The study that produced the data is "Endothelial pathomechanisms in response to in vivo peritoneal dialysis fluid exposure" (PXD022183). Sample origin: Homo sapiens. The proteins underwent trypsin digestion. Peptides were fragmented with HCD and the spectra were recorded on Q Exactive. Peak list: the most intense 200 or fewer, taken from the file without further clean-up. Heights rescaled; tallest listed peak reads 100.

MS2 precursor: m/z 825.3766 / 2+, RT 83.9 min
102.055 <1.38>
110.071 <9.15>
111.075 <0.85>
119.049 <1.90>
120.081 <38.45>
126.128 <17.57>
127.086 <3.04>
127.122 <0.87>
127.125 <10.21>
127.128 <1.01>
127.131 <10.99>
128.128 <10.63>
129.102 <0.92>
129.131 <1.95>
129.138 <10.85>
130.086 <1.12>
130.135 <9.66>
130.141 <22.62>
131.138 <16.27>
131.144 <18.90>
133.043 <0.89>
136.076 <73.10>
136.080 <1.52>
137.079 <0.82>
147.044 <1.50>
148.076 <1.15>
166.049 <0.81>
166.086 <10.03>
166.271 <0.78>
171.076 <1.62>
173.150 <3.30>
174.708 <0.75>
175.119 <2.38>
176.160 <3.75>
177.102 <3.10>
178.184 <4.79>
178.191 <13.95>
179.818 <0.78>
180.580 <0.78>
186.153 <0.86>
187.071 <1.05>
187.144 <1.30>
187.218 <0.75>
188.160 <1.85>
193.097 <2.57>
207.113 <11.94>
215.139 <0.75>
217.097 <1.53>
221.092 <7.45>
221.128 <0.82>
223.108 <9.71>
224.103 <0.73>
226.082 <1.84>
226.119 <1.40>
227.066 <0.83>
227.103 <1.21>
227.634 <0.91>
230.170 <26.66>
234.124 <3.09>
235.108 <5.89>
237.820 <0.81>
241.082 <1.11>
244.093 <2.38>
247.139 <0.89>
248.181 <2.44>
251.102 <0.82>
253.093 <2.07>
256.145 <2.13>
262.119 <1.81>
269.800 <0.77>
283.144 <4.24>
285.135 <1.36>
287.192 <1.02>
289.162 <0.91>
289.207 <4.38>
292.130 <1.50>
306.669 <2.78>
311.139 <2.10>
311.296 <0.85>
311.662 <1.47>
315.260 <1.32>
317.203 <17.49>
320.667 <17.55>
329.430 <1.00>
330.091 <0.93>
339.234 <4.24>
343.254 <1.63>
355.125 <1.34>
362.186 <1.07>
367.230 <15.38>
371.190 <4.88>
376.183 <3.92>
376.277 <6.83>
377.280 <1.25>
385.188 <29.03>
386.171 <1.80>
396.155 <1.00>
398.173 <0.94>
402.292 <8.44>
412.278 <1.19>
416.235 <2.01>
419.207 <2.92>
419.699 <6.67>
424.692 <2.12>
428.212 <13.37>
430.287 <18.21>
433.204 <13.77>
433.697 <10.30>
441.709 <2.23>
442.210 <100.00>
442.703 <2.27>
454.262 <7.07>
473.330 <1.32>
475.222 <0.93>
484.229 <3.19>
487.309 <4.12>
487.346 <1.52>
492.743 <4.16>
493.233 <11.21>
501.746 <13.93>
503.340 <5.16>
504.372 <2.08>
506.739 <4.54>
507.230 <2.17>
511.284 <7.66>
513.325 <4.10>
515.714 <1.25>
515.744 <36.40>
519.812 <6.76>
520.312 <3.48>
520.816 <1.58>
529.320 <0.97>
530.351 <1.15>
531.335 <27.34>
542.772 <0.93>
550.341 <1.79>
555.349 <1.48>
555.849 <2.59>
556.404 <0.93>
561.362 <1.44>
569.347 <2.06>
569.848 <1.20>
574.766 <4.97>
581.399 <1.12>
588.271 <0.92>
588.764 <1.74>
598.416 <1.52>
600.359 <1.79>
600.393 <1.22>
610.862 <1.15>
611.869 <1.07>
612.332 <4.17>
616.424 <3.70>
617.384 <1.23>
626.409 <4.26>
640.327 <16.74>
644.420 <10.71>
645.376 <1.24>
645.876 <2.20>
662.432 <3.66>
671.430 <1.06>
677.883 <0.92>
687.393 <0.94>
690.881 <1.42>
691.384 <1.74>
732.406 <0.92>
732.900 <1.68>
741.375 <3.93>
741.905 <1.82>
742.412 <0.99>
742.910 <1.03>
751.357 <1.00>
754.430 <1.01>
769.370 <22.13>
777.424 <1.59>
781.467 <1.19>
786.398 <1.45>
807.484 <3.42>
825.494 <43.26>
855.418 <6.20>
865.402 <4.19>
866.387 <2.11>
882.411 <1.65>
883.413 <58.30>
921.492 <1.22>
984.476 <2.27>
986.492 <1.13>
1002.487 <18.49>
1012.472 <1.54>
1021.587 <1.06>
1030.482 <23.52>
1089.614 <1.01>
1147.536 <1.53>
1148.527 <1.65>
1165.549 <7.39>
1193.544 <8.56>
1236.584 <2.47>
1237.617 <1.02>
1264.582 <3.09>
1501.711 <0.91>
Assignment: (+229.16)-HSGEENFYAYGF
Assignment confidence: 99%
Modifications: a TMT 6/10/11-plex tag on the N-terminus | Error: +1.6 ppm | Bonds covered: 11 of 11 | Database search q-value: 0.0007 | From protein: C4b-binding protein alpha chain (C4BPA, P04003) | Protein positions: 186-197 | Organism: Homo sapiens | Peptide ends: one end was not made by the enzyme
Fragment annotation:
166.09 y1+
223.11 y2+
386.17 y3+
367.23 b1+
454.26 b2+
511.28 b3+
640.33 b4+
769.37 b5+
883.41 b6+
442.21 b6++
1030.48 b7+
515.74 b7++
1193.54 b8+
1264.58 b9+
148.08 y1-H2O+
751.36 b5-H2O+
865.40 b6-H2O+
866.39 b6-NH3+
433.20 b6-H2O++
433.70 b6-NH3++
1012.47 b7-H2O+
506.74 b7-H2O++
507.23 b7-NH3++
588.27 b8-H2O++
588.76 b8-NH3++
339.23 a1+
612.33 a4+
741.38 a5+
855.42 a6+
1002.49 a7+
1165.55 a8+
1236.58 a9+
187.07 internal GE
193.10 internal YG-CO
207.11 internal YA-CO
221.09 internal YG
226.08 internal EN-H2O
234.12 internal NF-CO
235.11 internal YA
244.09 internal EN
262.12 internal NF
283.14 internal FY-CO
292.13 internal AYG
311.14 internal FY
398.17 internal YAY
102.06 E immonium
110.07 H immonium
120.08 F immonium
136.08 Y immonium
230.17 tag ion
126.13 tag reporter
127.12 tag reporter
127.13 tag reporter
127.13 tag reporter
127.13 tag reporter
128.13 tag reporter
129.13 tag reporter
129.14 tag reporter
130.14 tag reporter
130.14 tag reporter
131.14 tag reporter
131.14 tag reporter
111.08 H immonium isotope
137.08 Y immonium isotope